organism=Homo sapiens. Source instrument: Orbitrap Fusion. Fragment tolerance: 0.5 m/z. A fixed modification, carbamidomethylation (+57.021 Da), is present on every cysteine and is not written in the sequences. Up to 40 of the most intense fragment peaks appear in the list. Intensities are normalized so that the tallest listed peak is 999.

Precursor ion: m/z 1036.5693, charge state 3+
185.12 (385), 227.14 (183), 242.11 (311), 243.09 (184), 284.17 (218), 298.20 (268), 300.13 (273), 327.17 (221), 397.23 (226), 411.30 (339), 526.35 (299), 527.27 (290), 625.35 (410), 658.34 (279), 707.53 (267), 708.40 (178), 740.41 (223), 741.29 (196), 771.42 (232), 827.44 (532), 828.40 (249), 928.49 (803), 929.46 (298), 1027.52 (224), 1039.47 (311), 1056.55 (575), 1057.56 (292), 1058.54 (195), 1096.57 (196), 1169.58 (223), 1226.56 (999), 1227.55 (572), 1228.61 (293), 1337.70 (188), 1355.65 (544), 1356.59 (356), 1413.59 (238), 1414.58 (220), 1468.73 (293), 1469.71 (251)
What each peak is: 298.20: y_2, 411.30: y_3, 526.35: y_4, 625.35: y_5, 740.41: y_6, 827.44: y_7, 928.49: y_8, 1056.55: y_9, 1169.58: y_10, 1226.56: y_11, 1355.65: y_12, 1468.73: y_13, 242.11: b_3, 658.34: b_7, 771.42: b_8, 1027.52: b_10, 1413.59: b_14, 707.53: b_14++, 1039.47: y_9-NH3, 1337.70: y_12-H2O, 327.17: a_4, 185.12: y_1 or b_2, 828.40: y_7 13C, 929.46: y_8 13C, 1057.56: y_9 13C, 1356.59: y_12 13C, 1414.58: b_14 13C, 1469.71: y_13 13C
Suggested sequence: IAGITAMLQQSLEGLLLEGLQTSDVDIIR[Label:13C(6)15N(4)]
Est. probability: 99%
Chemical formula: C129[13C]6H233N31[15N]4O45S; Calculated mass: 3106.6823 Da; Share of listed intensity explained: 77%; Bonds covered: 17 of 28